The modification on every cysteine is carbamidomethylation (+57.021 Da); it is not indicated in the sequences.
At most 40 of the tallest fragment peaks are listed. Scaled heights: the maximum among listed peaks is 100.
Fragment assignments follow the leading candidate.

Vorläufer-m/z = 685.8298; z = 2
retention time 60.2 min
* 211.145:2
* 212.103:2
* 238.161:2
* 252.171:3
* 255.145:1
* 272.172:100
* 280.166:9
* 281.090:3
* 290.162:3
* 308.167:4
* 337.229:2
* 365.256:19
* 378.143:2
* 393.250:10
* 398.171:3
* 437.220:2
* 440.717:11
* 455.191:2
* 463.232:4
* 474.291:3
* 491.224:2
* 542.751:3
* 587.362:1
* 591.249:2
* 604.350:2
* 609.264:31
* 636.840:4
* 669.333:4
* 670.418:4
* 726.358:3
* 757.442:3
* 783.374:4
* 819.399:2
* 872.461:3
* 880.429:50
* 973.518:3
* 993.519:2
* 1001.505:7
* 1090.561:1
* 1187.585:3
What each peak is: 272.172 y2; 669.333 y7; 726.358 y8; 783.374 y9; 880.429 y10; 440.717 y10 2+; 993.519 y11; 1090.561 y12; 281.090 b2; 378.143 b3; 491.224 b4; 255.145 y2-NH3; 280.166 b3-H3PO4; 393.250 b4-H3PO4; 604.350 b7-H3PO4; 1001.505 b12-H3PO4; 463.232 a4; 636.840 parent-H3PO4 2+; 211.145 internal-PL; 212.103 internal-PGG; 398.171 internal-PGAGD
Shortlist: {"LS[+79.9663]PLPGGPGAGDPR": "99%"}
Theoretical neutral mass: 1369.6391 Da | Error: +4.3 ppm | Explained intensity: 71% | Cleavages seen: 7 of 13 | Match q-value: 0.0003 | Protein: NGFI-A-binding protein 2 (NAB2, Q15742) | Neutral mass: 1369.645 Da | Stretches of unproven order: L1-S2, P8-D12, P13-R14

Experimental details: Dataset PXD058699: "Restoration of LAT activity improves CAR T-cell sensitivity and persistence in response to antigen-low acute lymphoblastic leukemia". Source species: Homo sapiens. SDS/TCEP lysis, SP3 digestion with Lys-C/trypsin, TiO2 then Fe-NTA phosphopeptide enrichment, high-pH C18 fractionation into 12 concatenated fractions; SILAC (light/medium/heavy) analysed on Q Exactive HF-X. Digested with trypsin. Recorded with HCD fragmentation (instrument: Q Exactive HF-X).